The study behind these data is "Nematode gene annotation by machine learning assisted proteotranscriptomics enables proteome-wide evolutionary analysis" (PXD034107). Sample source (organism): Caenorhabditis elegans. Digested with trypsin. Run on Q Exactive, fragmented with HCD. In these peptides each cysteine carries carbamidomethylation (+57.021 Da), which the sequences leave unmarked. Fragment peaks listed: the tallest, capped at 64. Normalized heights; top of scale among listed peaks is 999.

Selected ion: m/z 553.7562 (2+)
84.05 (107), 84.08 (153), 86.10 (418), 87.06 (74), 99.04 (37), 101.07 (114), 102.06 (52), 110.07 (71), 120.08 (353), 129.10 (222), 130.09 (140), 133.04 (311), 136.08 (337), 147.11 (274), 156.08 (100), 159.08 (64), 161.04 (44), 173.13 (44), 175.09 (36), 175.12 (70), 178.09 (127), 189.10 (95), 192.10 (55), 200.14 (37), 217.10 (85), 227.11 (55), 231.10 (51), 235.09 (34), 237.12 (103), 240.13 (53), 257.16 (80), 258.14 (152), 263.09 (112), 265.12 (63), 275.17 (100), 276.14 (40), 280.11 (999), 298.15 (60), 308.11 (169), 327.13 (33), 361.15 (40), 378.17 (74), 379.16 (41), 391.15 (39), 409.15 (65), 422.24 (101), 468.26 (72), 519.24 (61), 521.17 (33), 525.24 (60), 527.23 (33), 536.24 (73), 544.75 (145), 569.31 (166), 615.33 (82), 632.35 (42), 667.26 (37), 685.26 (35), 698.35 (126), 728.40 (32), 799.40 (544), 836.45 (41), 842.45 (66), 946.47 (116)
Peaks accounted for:
| m/z | ion |
|---|---|
| 147.11 | y1+ +K |
| 275.17 | y2+ +Q |
| 422.24 | y3+ +F |
| 569.31 | y4+ +F |
| 698.35 | y5+ +E |
| 799.40 | y6+ +T |
| 946.47 | y7+ +F |
| 308.11 | b2+ +CF |
| 409.15 | b3+ +T |
| 685.26 | b5+ +EF |
| 129.10 | y1-H2O+ |
| 130.09 | y1-NH3+ |
| 257.16 | y2-H2O+ |
| 258.14 | y2-NH3+ |
| 391.15 | b3-H2O+ |
| 667.26 | b5-H2O+ |
| 133.04 | a1+ |
| 280.11 | a2+ |
| 544.75 | prec-H2O++ |
| 231.10 | int TE |
| 276.14 | int FQ |
| 378.17 | int FTE |
| 525.24 | int FTEF |
| 84.05 | imm. E-H2O |
| 84.08 | imm. K-NH3 |
| 101.07 | imm. Q |
| 102.06 | imm. E |
| 120.08 | imm. F |
Suggested sequence: CFTEFFQK, 99%
Formula: C52H71N11O14S; Monoisotopic mass: 1105.4903 Da; Precursor mass error: +6.8 ppm; Explained intensity: 63%; Cleavages seen: 7 of 7; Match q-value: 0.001